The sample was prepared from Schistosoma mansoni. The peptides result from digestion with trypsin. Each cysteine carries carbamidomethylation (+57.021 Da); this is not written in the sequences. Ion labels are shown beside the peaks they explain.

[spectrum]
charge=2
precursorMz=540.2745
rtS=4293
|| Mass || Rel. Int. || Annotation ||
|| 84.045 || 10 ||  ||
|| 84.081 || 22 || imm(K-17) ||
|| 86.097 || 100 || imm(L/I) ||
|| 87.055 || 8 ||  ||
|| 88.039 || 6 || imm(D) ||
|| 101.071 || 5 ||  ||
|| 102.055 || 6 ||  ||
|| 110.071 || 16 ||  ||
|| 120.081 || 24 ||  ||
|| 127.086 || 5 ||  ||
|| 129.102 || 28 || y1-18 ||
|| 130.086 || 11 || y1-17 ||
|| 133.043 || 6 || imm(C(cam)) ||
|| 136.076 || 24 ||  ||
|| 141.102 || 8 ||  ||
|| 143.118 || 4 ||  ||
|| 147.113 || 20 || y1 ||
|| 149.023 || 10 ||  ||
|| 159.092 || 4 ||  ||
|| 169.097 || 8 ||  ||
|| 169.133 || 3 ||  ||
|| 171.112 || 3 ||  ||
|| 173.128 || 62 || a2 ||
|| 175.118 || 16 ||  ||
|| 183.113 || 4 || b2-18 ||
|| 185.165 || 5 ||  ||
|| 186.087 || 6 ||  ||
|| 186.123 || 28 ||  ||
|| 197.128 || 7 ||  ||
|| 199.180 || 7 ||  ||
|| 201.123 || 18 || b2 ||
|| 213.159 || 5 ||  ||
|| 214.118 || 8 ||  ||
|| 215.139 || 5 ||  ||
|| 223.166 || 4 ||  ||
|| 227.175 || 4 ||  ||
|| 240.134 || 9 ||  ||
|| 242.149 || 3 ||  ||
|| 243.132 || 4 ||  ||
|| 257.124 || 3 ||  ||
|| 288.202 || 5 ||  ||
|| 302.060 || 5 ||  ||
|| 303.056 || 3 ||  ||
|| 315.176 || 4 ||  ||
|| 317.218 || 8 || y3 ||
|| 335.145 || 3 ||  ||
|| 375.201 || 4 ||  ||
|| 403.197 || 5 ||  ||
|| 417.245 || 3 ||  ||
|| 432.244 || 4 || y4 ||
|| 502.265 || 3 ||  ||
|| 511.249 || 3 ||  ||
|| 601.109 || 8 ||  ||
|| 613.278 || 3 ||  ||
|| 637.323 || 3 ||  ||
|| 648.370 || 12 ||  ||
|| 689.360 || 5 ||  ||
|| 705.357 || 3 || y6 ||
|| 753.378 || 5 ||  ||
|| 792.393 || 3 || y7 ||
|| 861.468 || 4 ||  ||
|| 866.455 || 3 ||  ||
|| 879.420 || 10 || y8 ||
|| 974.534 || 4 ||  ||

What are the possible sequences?
#1 SLSSCLDGLK, 99%

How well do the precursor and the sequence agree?
From the calculated m/z, 540.2737, an error of +1.5 ppm follows.

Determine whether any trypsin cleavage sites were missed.
None.

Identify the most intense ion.
Peak m/z 86.097 -> imm(L/I): the immonium ion of leucine or isoleucine.